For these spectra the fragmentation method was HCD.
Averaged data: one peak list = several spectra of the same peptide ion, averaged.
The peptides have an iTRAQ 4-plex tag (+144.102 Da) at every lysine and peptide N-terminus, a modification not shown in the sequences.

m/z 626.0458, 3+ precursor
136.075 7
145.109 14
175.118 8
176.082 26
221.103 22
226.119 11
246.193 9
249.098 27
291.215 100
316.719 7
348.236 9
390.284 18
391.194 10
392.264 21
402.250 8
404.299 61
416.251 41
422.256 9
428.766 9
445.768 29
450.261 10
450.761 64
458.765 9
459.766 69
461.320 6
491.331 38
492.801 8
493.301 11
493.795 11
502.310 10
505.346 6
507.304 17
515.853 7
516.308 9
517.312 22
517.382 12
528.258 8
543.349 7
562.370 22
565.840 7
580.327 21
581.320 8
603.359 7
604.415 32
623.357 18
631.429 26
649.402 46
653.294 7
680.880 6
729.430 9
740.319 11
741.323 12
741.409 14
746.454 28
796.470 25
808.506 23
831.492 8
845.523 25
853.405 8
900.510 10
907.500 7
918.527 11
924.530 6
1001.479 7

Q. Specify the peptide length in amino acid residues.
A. Residue count: 14.

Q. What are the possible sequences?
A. KGSVGNSIVDNLIK
Confidence: very high, 99%
Alternative assignments: n/a

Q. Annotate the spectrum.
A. y1+ 291.215; y2+ 404.299; y3+ 517.382; y4+ 631.429; y5+ 746.454; y6+ 845.523; b6+ 831.492; b6++ 416.251; b7+ 918.527; b7++ 459.766; b8++ 516.308; b9++ 565.840; b10++ 623.357; y5-NH3+ 729.430; b3-H2O+ 543.349; b7-H2O+ 900.510; b7-H2O++ 450.761; b8-H2O++ 507.304; cleaved tag 145.109